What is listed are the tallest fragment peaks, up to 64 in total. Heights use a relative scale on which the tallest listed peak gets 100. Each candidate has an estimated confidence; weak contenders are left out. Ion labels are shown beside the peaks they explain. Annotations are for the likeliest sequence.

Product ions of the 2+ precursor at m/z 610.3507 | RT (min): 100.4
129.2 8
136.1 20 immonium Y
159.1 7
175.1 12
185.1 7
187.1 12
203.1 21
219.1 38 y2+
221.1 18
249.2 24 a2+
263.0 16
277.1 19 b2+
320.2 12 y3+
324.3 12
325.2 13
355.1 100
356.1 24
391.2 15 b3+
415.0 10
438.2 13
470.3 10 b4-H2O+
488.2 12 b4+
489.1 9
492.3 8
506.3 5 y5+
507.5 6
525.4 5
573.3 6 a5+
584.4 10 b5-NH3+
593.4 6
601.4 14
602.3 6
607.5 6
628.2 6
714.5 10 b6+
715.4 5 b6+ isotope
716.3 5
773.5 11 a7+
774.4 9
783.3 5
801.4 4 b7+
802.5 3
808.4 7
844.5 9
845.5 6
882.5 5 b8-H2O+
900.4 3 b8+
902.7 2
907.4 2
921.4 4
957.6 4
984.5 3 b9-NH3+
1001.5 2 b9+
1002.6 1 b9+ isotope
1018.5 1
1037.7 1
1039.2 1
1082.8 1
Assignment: IYNPLLSVTTV (confidence 99%)
Elemental formula: C57H94N12O17
Monoisotopic mass: 1218.6860 Da
Precursor error: +0.7 ppm
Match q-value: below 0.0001
Observed mass: 1218.687 Da

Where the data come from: Material from Mus musculus was analysed. Experimental condition: strain: TX1072 female embryonic stem cell line or derived clone; material: embryonic stem cell nuclear extract; extract: anti-FLAG immunoprecipitation, on-bead digest. Peptides were produced with trypsin as the protease. MS/MS on Orbitrap Fusion, fragmentation by HCD. MS2 resolution: low (0.5 m/z tolerance).